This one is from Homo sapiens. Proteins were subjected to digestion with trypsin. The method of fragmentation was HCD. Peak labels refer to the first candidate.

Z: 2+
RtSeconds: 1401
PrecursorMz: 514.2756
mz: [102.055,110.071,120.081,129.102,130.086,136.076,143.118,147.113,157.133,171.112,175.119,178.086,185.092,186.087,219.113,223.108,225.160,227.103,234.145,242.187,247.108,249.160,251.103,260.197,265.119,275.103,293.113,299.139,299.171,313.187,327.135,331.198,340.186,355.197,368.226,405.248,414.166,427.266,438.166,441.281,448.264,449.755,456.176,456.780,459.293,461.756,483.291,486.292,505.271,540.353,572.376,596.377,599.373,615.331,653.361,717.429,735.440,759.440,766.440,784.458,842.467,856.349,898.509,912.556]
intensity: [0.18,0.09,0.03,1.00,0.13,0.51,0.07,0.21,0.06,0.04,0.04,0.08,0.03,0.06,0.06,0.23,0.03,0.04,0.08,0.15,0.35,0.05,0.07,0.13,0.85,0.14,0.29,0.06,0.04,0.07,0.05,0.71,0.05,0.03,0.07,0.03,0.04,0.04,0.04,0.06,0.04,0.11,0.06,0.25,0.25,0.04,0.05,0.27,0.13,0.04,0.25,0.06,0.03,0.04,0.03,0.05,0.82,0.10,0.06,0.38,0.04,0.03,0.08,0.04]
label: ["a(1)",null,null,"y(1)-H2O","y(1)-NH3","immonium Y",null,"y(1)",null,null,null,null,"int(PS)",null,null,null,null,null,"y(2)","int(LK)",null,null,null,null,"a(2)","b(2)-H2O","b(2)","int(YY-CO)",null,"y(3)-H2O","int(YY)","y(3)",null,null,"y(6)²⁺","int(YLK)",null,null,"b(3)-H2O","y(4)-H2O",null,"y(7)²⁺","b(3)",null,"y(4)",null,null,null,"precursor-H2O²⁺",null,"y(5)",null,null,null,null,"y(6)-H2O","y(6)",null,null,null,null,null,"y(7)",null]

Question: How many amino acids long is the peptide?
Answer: Peptide length = 8 residues.

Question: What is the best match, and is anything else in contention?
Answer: {"(+42.01)-SYYLKPSK": "confident"}

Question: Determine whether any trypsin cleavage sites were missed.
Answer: No missed sites.